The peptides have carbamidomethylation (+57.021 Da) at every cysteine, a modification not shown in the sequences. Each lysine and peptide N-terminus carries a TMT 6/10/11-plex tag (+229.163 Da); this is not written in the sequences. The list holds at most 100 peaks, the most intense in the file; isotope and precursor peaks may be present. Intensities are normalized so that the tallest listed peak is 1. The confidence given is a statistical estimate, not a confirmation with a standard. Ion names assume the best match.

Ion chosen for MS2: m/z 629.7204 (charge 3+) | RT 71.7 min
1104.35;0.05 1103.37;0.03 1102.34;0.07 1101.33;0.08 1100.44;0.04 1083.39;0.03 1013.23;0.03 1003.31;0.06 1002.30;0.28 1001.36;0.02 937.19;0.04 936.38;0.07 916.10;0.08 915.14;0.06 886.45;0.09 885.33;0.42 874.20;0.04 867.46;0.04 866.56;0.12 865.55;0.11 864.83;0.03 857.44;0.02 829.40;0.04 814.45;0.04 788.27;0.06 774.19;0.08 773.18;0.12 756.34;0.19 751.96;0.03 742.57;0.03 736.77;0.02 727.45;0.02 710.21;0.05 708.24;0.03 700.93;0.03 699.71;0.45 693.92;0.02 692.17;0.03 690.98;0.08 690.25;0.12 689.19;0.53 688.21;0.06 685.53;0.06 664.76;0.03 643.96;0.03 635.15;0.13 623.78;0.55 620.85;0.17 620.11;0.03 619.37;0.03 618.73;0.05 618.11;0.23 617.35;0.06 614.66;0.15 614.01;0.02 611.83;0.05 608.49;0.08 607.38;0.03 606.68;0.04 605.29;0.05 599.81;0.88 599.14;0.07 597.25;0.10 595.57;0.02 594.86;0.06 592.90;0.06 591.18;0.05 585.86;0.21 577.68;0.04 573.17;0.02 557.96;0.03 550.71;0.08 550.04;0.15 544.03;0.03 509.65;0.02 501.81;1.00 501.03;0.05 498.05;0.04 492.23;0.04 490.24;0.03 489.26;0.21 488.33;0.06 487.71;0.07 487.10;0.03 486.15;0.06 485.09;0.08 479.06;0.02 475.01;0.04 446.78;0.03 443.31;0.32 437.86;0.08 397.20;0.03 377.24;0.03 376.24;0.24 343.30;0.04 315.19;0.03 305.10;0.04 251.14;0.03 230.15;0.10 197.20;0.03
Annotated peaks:
376.24	y(1)+ +K
489.26	y(2)+ +L
618.11	y(3)+ +E
689.19	y(4)+ +A
788.27	y(5)+ +V
885.33	y(6)+ +P
443.31	y(6)++
501.03	b(2)+ +RD
874.20	b(5)+ +LLF
437.86	b(5)++
1002.30	b(6)+ +Q
501.81	b(6)++
550.04	b(7)++ +P
599.81	b(8)++ +V
635.15	b(9)++ +A
699.71	b(10)++ +E
756.34	b(11)++ +L
597.25	b(3)-NH3+
623.78	p-H2O+++
377.24	y(1)+ isotope
490.24	y(2)+ isotope
690.25	y(4)+ isotope
886.45	y(6)+ isotope
1003.31	b(6)+ isotope
Peptide: RDLLFQPVAELK
P(correct): 0.99
Close rivals: none
PTMs: only the fixed ones
Precursor mass error: -0.1 ppm
Explained intensity: 61%
Bond coverage: 8 of 11
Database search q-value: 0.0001
Measured neutral mass: 1886.139 Da
Residues the ladder does not order: R1-D2, L3-F5

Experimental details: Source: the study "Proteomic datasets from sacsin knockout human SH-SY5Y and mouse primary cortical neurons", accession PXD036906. Origin (species): Mus musculus. The protease here was trypsin. MS/MS fragmentation: CID. Expect fragment mass errors of up to 0.5 m/z.